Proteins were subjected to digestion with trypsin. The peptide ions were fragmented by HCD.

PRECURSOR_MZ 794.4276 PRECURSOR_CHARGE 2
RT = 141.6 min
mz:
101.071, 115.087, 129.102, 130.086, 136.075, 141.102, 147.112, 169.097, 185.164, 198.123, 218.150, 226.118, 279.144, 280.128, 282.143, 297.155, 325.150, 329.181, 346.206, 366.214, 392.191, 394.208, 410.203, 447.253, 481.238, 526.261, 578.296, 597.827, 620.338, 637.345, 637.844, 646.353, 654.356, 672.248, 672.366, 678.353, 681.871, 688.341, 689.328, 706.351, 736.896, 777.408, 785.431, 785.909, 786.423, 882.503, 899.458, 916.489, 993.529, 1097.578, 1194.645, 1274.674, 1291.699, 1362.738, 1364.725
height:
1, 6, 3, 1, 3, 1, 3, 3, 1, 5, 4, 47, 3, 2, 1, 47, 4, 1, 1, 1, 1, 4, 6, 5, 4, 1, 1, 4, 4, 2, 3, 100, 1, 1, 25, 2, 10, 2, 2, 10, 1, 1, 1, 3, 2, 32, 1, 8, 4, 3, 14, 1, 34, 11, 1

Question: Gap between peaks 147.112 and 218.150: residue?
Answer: Between the peaks lies a gap of 71.038, matching alanine (A), for which the residue mass is 71.037.

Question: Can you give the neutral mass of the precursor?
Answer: Neutral mass = 2 × (m/z − 1.00728) = 1586.841 Da.

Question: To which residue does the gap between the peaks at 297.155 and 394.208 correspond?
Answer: The difference is 97.053, which corresponds to proline (P), residue mass 97.053.

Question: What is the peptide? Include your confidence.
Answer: PQAPPSQPLPQTQAK
Confidence: 99%

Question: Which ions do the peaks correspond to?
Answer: 101.071 is immonium Q; 129.102 is y1-H2O; 130.086 is y1-NH3; 141.102 is AP-CO internal; 147.112 is y1; 169.097 is AP internal; 198.123 is a2; 218.150 is y2; 226.118 is b2; 279.144 is b3-H2O; 280.128 is b3-NH3; 282.143 is PPS internal; 297.155 is b3; 329.181 is y3-NH3; 346.206 is y3; 366.214 is a4; 394.208 is b4; 410.203 is PPSQ internal; 447.253 is y4; 526.261 is PQTQA internal; 578.296 is b6; 597.827 is y11++; 620.338 is PPSQPL internal; 637.345 is y12-H2O++; 637.844 is y12-NH3++; 646.353 is y12++; 654.356 is y6-H2O; 672.366 is y6; 678.353 is a7; 681.871 is y13++; 688.341 is b7-H2O; 689.328 is b7-NH3; 706.351 is b7; 736.896 is y14-H2O++; 785.909 is precursor-NH3++; 882.503 is y8; 899.458 is b9-NH3; 916.489 is b9; 993.529 is y9-NH3; 1194.645 is y11; 1274.674 is y12-NH3; 1291.699 is y12; 1362.738 is y13

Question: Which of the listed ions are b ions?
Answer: b2, b3, b4, b6, b7 and b9.

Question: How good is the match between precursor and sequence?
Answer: Calculation gives m/z 794.4281, hence an error of -0.6 ppm.

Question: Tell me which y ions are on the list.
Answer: y1, y2, y3, y4, y6, y8, y11, y12 and y13.